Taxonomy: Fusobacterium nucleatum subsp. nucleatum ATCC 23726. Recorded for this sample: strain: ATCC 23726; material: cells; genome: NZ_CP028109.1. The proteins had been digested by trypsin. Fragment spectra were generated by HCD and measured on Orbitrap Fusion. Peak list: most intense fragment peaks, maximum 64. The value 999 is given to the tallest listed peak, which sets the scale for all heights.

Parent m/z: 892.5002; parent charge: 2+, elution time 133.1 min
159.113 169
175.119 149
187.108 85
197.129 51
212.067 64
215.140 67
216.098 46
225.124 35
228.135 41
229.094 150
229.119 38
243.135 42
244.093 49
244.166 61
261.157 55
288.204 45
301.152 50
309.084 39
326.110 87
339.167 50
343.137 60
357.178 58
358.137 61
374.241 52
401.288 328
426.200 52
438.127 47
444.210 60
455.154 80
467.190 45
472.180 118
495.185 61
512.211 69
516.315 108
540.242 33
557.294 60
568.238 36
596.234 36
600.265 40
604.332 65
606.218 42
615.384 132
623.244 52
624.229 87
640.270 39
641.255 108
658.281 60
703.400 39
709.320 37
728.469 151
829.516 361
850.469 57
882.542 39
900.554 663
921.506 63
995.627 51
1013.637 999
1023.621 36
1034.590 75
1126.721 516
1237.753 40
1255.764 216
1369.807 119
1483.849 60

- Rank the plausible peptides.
  SVNNNEILATIVDLIR (99%)

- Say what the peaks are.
  * 159.11 = a2
* 175.12 = y1
* 187.11 = b2
* 197.13 = int(TI-H2O)
* 215.14 = int(TI)
* 216.10 = int(NE-CO)
* 225.12 = int(EI-H2O)
* 229.09 = int(NN)
* 229.12 = int(DL)
* 243.14 = int(EI)
* 244.09 = int(NE)
* 288.20 = y2
* 301.15 = b3
* 339.17 = int(NEI-H2O)
* 343.14 = int(NNN)
* 357.18 = int(NEI)
* 358.14 = int(NNE)
* 401.29 = y3
* 472.18 = int(NNNE)
* 512.21 = b5-NH3
* 516.32 = y4
* 615.38 = y5
* 640.27 = b6-H2O
* 641.26 = b6-NH3
* 658.28 = b6
* 728.47 = y6
* 829.52 = y7
* 882.54 = y8-H2O
* 900.55 = y8
* 995.63 = y9-H2O
* 1013.64 = y9
* 1126.72 = y10
* 1237.75 = y11-H2O
* 1255.76 = y11
* 1369.81 = y12
* 1483.85 = y13

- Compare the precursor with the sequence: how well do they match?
  Error +1.1 ppm vs. calculated m/z 892.4993.

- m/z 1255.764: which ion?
  m/z 1255.764 is labelled y11, which refers to the last 11 residues (EILATIVDLIR), charge 1+.

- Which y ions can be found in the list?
  y1, y2, y3, y4, y5, y6, y7, y8, y9, y10, y11, y12 and y13.